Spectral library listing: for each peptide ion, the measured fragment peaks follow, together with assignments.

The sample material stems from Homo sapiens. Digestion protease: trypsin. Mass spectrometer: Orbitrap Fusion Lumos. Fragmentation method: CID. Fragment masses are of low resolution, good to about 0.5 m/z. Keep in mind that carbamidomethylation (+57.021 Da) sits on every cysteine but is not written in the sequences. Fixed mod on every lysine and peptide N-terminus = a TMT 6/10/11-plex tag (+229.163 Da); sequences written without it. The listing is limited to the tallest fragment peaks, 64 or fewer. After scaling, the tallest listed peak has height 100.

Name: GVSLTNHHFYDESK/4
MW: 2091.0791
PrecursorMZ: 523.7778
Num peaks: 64
232.3 5
278.9 3
287.7 3
305.2 9
345.2 6
354.8 22
376.3 47 y1+
377.3 4 y1+ isotope
390.2 3
404.2 14
408.3 9
427.0 3
431.6 4
435.8 3
447.4 3
453.5 24
462.6 20
463.3 65 y2+
464.3 4 y2+ isotope
468.8 20
469.8 3
472.4 3
473.3 6 b3+
477.3 5
495.1 12
500.2 4
501.1 100 b11+++
503.0 4
505.4 8
506.0 5
510.4 9
515.0 54
518.0 9
533.3 4
534.7 17
538.3 25 b8++
544.1 75 b12+++
557.8 4
561.0 5
567.1 15
570.4 3
573.0 34 b13+++
574.4 10 y3-H2O+
586.4 7 b4+
592.4 18 y3+
597.9 10
609.4 13
612.0 35 b9++
634.4 11
646.5 4 y8++
689.5 7 y4-H2O+
693.6 22 b10++
694.6 5
703.5 5 y9++
707.5 18 y4+
708.4 10 y4+ isotope
742.3 3
745.2 5
751.1 29 b11++
754.1 6 y10++
763.6 19
801.5 3 b6+
815.6 16 b12++
862.6 8
Confidence: firm, 99%